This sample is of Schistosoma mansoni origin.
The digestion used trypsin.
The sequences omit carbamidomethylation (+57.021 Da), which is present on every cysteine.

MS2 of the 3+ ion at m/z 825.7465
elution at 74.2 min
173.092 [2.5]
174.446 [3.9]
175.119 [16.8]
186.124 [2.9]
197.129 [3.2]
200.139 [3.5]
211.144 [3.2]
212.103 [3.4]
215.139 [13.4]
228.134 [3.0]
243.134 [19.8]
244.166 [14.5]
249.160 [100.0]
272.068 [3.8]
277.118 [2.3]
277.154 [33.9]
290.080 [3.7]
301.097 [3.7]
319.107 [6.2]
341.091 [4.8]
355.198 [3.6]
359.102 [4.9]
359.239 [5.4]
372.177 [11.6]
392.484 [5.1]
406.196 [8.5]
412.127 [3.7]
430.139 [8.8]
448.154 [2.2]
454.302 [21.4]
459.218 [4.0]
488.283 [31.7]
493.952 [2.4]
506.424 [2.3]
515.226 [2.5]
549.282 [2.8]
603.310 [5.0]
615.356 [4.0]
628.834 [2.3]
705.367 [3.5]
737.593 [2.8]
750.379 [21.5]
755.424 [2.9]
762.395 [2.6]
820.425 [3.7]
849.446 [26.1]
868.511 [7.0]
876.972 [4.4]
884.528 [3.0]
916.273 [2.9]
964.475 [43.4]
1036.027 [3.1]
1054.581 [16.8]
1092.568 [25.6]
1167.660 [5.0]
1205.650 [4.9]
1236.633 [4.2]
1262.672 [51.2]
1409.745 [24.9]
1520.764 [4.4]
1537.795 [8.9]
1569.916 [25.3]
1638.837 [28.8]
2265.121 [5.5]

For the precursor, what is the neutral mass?
2474.218 Da, where the mass equals 3 times (m/z − 1.00728).

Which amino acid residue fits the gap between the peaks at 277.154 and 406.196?
The distance between the peaks is 129.042, which fits the residue mass of glutamate (E), 129.043.

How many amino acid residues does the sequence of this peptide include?
A total of 21 residues.

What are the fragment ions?
y1 (175.12), y3 (359.24), y4 (488.28), y5 (603.31), y6 (750.38), y7 (849.45), y8 (964.48), y9 (1092.57), y10 (1205.65), y11 (1262.67), y12 (1409.75), y12^2 (705.37), y13 (1537.80), y14 (1638.84), b2 (277.15), b3 (406.20), y13-17 (1520.76), a2 (249.16), int(LT-18) (197.13), int(LT) (215.14), int(EC-18) (272.07), int(EC) (290.08), int(CSA-18) (301.10), int(CSA) (319.11)

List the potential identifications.
YLECSALTQFGLKDVFDEAIR
Posterior probability: 99%
Likely co-fragmented peptide: IEELLDAIDSVPLPK (2+, m/z 826.46): b2 (243.13), y2 (244.17), b3 (372.18), y4 (454.30), y8 (868.51), y10 (1054.58), y11 (1167.66)